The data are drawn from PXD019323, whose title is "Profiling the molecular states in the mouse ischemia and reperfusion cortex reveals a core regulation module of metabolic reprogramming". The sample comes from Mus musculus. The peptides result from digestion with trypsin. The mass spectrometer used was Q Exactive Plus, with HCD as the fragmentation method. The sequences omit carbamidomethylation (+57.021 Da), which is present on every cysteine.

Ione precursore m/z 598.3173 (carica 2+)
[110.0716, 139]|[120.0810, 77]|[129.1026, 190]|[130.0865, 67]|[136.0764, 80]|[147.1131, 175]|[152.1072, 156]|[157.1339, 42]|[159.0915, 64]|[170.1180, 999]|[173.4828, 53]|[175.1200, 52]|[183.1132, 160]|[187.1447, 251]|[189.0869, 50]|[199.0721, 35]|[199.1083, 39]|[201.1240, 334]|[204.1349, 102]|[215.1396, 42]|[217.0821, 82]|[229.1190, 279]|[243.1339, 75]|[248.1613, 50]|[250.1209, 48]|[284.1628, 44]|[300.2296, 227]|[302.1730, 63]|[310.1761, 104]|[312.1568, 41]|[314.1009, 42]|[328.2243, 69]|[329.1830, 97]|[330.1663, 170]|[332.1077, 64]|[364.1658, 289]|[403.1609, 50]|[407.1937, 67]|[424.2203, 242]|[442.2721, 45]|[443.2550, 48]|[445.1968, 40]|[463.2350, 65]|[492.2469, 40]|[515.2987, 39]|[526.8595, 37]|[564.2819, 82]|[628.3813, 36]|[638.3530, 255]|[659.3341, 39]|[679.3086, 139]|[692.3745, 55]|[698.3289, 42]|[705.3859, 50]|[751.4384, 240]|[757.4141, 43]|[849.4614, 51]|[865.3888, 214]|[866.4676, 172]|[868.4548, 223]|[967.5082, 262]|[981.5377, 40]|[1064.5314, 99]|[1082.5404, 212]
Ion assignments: y1+ = 147.1131; y2+ = 310.1761; y3+ = 424.2203; y4+ = 638.3530; y5+ = 751.4384; y6+ = 866.4676; y7+ = 967.5082; y8+ = 1082.5404; b2+ = 229.1190; b3+ = 330.1663; b4+ = 445.1968; y1-H2O+ = 129.1026; y1-NH3+ = 130.0865; y3-NH3+ = 407.1937; y8-H2O+ = 1064.5314; b3-H2O+ = 312.1568; a2+ = 201.1240; a3+ = 302.1730; internal DT-CO = 189.0869; internal DT-H2O = 199.0721; internal DT = 217.0821; internal LK[hydroxyisobutyryl]-CO = 300.2296; internal DTD-H2O = 314.1009; internal LK[hydroxyisobutyryl] = 328.2243; internal K[hydroxyisobutyryl]N = 329.1830; internal DTD = 332.1077; internal DLK[hydroxyisobutyryl] = 443.2550; internal K[hydroxyisobutyryl]NY = 492.2469; imm. Y = 136.0764
Interpretation: LDTDLK[hydroxyisobutyryl]NYK (prob. 0.90)
Mods: hydroxyisobutyrylation on K6 | Elemental formula: C53H86N12O19 | Theoretical neutral mass: 1194.6132 Da | Error: +5.7 ppm | Matched intensity: 49% | Species: Mus musculus | Precursor neutral mass: 1194.620 Da